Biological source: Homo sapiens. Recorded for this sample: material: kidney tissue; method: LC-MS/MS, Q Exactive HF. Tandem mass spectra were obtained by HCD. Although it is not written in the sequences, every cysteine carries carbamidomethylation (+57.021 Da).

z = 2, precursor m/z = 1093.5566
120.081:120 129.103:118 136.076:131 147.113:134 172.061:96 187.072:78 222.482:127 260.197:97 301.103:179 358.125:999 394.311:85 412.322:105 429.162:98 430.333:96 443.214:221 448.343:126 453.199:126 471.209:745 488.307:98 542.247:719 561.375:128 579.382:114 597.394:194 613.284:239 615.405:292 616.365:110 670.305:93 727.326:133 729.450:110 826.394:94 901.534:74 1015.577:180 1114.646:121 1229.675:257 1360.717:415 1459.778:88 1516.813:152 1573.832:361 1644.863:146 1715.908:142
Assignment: [Acetyl]-EEGIAAGGVMDVNTALQEVLK
Probability correct: 99%
Elemental formula: C93H156N24O34S
Monoisotopic mass: 2185.0936 Da
Precursor mass error: +2.3 ppm
Share of listed intensity explained: 80%
Source protein: Small ribosomal subunit protein eS12 (RPS12, P25398)
Stretches of unproven order: T14-A15, E18-V19
What each peak is:
m/z 129.103: y_1-H2O
m/z 147.113: y_1
m/z 172.061: b_1
m/z 187.072: internal EG
m/z 260.197: y_2
m/z 301.103: b_2
m/z 358.125: b_3
m/z 443.214: a_4
m/z 453.199: b_4-H2O
m/z 471.209: b_4
m/z 488.307: y_4
m/z 542.247: b_5
m/z 613.284: b_6
m/z 616.365: y_5
m/z 670.305: b_7
m/z 727.326: b_8
m/z 729.450: y_6
m/z 826.394: b_9
m/z 901.534: y_8
m/z 1015.577: y_9
m/z 1114.646: y_10
m/z 1229.675: y_11
m/z 1360.717: y_12
m/z 1459.778: y_13
m/z 1516.813: y_14
m/z 1573.832: y_15
m/z 1644.863: y_16
m/z 1715.908: y_17